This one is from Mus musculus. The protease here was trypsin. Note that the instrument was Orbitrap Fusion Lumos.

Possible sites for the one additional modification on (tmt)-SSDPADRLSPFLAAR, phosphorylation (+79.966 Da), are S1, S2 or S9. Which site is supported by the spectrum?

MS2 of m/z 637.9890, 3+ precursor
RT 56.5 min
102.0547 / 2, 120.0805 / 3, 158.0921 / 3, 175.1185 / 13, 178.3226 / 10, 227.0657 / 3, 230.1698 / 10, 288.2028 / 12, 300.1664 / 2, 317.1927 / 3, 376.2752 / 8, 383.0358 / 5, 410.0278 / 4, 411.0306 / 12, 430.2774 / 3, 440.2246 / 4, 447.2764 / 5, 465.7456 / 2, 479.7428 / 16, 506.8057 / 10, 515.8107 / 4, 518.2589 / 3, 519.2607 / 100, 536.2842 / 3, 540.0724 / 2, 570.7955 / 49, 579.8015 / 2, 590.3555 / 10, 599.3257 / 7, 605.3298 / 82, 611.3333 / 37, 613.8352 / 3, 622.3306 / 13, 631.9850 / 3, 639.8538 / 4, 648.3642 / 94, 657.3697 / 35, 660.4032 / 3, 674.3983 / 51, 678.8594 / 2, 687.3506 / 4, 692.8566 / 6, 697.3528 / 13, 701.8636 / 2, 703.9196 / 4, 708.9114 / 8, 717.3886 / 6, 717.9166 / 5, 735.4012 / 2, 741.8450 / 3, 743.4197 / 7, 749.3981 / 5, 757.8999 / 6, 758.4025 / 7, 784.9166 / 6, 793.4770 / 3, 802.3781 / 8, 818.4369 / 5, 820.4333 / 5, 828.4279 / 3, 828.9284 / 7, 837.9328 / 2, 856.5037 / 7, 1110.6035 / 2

The modification is located at S9, i.e. (tmt)-SSDPADRLS(ph)PFLAAR. It is S9, and not S2, that fits b7²⁺ at 479.7428, b3 at 519.2607 and y12²⁺ at 697.3528. A fit to b7²⁺ at 479.7428, b3 at 519.2607 and y12²⁺ at 697.3528 is obtained with S9 and not with S1.

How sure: 99%
Explained peaks: y1 (175.1185), y3 (317.1927), y4 (430.2774), y6 (674.3983), y12²⁺ (697.3528), b3 (519.2607), b5 (687.3506), b6 (802.3781), b7²⁺ (479.7428), b8²⁺ (536.2842), b11²⁺ (741.8450), y1-NH3 (158.0921), y3-NH3 (300.1664), y6-NH3 (657.3697), y7-H3PO4 (743.4197), y8-H3PO4 (856.5037), y9-H3PO4²⁺ (506.8057), y12-H3PO4²⁺ (648.3642), b9-H3PO4²⁺ (570.7955), b11-H3PO4²⁺ (692.8566), b12-H3PO4²⁺ (749.3981), b13-H3PO4²⁺ (784.9166), b14-H3PO4²⁺ (820.4333), parent-H3PO4³⁺ (605.3298), parent-H2O³⁺ (631.9850), int(PADR) (440.2246), F immonium (120.0805), whole tag (230.1698)